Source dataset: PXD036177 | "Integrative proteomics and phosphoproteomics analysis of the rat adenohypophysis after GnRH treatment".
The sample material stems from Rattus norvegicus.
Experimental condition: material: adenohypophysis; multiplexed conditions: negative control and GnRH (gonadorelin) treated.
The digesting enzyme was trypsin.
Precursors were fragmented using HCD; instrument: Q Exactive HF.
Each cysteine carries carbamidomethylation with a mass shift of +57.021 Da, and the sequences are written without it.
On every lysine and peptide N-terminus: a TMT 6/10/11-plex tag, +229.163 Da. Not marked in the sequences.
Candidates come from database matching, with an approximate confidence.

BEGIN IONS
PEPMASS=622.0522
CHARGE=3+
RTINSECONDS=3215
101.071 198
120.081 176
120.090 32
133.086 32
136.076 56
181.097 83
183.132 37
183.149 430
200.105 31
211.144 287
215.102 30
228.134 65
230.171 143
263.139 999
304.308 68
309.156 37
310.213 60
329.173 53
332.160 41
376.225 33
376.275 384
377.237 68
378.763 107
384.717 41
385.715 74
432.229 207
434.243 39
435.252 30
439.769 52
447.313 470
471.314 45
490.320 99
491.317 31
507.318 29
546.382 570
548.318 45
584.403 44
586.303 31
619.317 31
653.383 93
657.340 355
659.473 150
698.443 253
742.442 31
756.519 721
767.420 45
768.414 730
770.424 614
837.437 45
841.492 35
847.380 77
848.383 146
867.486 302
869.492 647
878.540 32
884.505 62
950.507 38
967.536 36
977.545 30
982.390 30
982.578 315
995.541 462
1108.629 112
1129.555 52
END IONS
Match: FLYDVQLPIVAK
How sure: 99%
Not ruled out: n/a
Calculated monoisotopic mass: 1863.1276 Da
Error: +3.9 ppm
Cleavages seen: 11 of 11
From protein: Monofunctional C1-tetrahydrofolate synthase, mitochondrial (Mthfd1l, B2GUZ3)
Order taken from the database: none
Peak identities:
- 101.071: immonium Q
- 120.081: immonium F
- 136.076: immonium Y
- 183.149: int(LP-CO)
- 211.144: int(LP)
- 215.102: int(DV)
- 228.134: int(VQ)
- 230.171: tag ion
- 310.213: int(PIV)
- 376.275: y1
- 377.237: b1
- 378.763: y5++
- 447.313: y2
- 490.320: b2
- 546.382: y3
- 653.383: b3
- 659.473: y4
- 756.519: y5
- 768.414: b4
- 867.486: b5
- 977.545: b6-H2O
- 995.541: b6
- 1108.629: b7